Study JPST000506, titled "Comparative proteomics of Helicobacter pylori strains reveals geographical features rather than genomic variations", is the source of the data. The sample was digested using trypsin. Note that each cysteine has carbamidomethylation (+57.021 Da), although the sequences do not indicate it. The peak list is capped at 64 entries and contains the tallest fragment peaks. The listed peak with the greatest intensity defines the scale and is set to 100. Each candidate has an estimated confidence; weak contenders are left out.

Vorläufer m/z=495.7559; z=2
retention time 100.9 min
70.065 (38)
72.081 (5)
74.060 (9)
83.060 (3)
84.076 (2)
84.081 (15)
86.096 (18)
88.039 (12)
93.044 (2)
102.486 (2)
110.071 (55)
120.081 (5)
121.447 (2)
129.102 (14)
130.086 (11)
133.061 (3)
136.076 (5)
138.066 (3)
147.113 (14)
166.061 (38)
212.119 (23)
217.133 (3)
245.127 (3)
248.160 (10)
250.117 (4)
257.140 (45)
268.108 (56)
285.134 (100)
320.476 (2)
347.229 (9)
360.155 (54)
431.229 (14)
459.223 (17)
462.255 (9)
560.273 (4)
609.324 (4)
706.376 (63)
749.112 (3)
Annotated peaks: y1 147.113; y2 248.160; y3 347.229; y4 462.255; y5 609.324; y6 706.376; b2 285.134; y1-H2O 129.102; y1-NH3 130.086; a2 257.140; int(PF-CO) 217.133; int(PF) 245.127; int(PFD) 360.155; int(PFDV) 459.223; int(PFDVT) 560.273; immonium P 70.065; immonium V 72.081; immonium T 74.060; immonium K-NH3 84.081; immonium D 88.039; immonium H 110.071; immonium F 120.081
Proposed peptides:
1. FHPFDVTK (confidence 99%)
Molecular formula: C48H67N11O12 | Monoisotopic mass: 989.4971 Da | Error: +0.2 ppm | Explained intensity: 74% | Cleavages seen: 6 of 7 | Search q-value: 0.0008 | Protein match: Catalase (katA, P77872) | Position in protein: 275-282